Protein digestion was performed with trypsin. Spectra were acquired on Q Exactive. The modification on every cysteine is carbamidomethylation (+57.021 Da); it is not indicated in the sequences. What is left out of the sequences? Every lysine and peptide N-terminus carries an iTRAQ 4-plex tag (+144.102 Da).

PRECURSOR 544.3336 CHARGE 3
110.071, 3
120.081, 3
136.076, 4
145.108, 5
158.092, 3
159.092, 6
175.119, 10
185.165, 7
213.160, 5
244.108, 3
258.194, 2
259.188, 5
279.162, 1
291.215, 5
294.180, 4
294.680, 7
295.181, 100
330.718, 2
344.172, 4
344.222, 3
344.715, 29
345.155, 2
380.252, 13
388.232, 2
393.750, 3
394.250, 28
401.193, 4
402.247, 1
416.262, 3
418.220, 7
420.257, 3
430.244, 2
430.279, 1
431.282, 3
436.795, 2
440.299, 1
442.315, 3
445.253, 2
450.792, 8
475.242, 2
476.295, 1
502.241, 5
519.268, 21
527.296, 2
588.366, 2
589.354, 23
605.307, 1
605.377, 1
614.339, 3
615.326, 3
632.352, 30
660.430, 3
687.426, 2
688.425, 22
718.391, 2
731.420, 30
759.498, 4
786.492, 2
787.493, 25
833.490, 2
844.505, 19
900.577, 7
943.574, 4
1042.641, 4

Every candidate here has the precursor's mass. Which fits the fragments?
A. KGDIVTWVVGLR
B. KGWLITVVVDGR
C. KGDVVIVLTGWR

Answer: C (KGDVVIVLTGWR). The b and y ion matches total 4 for A, 1 for B and 16 for C.

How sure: secure
Assignments:
295.18,b3^2
731.42,y6
632.35,y5
344.72,b4^2
394.25,b5^2
787.49,b5
589.35,b3
688.43,b4
519.27,y4
844.51,y7
175.12,y1
450.79,b6^2
418.22,y3
185.17,internal VI-28
900.58,b6
159.09,imm. W
502.24,y4-17
145.11,tag ion
213.16,internal VI
1042.64,y9
943.57,y8
344.17,y2-17
759.50,a5
401.19,y3-17
244.11,internal GW
614.34,y5-18
660.43,a4
158.09,y1-17
615.33,y5-17
345.16,internal TGW